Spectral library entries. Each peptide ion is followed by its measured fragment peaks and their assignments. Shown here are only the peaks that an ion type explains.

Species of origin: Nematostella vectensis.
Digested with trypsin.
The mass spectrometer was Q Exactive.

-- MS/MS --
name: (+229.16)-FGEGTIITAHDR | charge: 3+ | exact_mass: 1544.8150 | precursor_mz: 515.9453
#M/Z|int|assignment
102.055|0.06|immonium E
110.071|0.30|immonium H
112.087|0.06|immonium R-NH3
120.080|0.04|immonium F
158.092|0.06|y1-NH3
175.118|0.78|y1
181.107|0.03|internal AH-CO
187.143|0.09|internal TI-CO
209.102|0.10|internal AH
215.138|0.06|internal TI
230.169|0.34|intact tag
249.624|0.06|y4^2+
253.092|0.08|internal HD
290.145|0.11|y2
310.149|0.08|internal TAH
356.689|0.04|y6^2+
377.237|0.10|b1
410.177|0.11|y3-NH3
425.177|0.04|internal TAHD
427.203|0.33|y3
434.258|0.13|b2
481.213|0.04|y4-NH3
498.240|0.29|y4
535.306|0.07|a3
563.300|0.26|b3
582.258|0.07|y5-NH3
599.287|1.00|y5
620.321|0.40|b4
693.373|0.32|a5
703.357|0.32|b5-H2O
712.370|0.49|y6
721.369|0.97|b5
806.457|0.15|a6
816.441|0.06|b6-H2O
825.456|0.06|y7
834.452|0.27|b6
Reliability: 99%

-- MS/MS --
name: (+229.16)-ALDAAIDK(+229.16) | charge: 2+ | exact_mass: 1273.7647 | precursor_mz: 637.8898
#M/Z|int|assignment
229.117|0.01|internal LD
230.169|1.00|intact tag
273.211|0.18|a1
300.154|0.02|internal LDA
301.206|0.45|b1
359.248|0.01|y1-NH3
371.192|0.03|internal LDAA
376.274|0.89|y1
386.295|0.08|a2
414.290|0.18|b2
474.275|0.01|y2-NH3
491.301|0.22|y2
529.317|0.79|b3
572.361|0.02|a4
600.353|0.24|b4
604.385|0.15|y3
628.883|0.06|precursor-H2O^2+
643.395|0.04|a5
671.390|0.40|b5
675.421|0.15|y4
746.458|0.42|y5
756.483|0.02|a6
784.473|0.17|b6
844.458|0.01|y6-NH3
861.485|0.19|y6
899.500|0.39|b7
974.568|0.18|y7
Reliability: 99%

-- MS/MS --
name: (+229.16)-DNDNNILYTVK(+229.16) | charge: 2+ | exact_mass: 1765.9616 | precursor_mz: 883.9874
#M/Z|int|assignment
136.075|0.13|immonium Y
230.169|1.00|intact tag
345.196|0.22|b1
376.275|0.83|y1
459.240|0.07|b2
475.343|0.21|y2
574.265|0.41|b3
576.390|0.23|y3
688.305|0.08|b4
739.451|0.20|y4
774.352|0.06|a5
802.350|0.37|b5
852.539|0.15|y5
875.480|0.13|precursor-NH3^2+
887.439|0.11|a6
915.433|0.24|b6
1028.519|0.20|b7
1191.583|0.09|b8
Reliability: 99%